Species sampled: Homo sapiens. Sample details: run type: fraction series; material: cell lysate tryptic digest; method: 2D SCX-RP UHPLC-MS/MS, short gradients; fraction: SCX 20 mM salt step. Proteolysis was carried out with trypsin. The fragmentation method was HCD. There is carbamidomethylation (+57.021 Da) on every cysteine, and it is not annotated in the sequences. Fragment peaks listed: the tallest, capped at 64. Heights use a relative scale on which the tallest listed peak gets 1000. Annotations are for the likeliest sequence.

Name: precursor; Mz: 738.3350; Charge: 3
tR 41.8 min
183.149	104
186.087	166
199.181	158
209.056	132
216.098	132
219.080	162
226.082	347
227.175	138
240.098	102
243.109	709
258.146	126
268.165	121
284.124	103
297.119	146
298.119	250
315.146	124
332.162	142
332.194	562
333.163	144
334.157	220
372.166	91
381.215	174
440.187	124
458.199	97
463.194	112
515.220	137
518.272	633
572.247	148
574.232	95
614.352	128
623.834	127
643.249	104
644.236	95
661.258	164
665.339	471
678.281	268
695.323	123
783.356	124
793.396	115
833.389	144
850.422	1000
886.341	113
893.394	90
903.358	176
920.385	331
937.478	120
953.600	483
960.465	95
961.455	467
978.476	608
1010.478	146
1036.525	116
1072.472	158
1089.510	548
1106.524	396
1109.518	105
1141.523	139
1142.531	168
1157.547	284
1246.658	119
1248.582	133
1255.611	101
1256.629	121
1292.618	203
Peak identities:
ion	m/z
int(QG)	186.087
int(QS)	216.098
b2-NH3	226.082
b2	243.109
y2-NH3	258.146
int(QW)	315.146
y3	332.194
int(FW)	334.157
int(WGQ)	372.166
b4-H2O	440.187
b4	458.199
int(QGYN)	463.194
b5	515.220
y4	518.272
b6-NH3	661.258
y5	665.339
b6	678.281
y6	793.396
y7-NH3	833.389
y7	850.422
b8-NH3	903.358
b8	920.385
y8-NH3	961.455
y8	978.476
y9-NH3	1089.510
y10	1292.618
Matches: {"NQSQGYNQWQQGQFWGQK selected as M+1": 0.85}
Intensity explained: 59%
Bonds covered: 11 of 17
Protein's organism: Homo sapiens
Order not shown by the fragments: N1-Q2, S3-Q4, N7-Q8, W9-Q10, G16-K18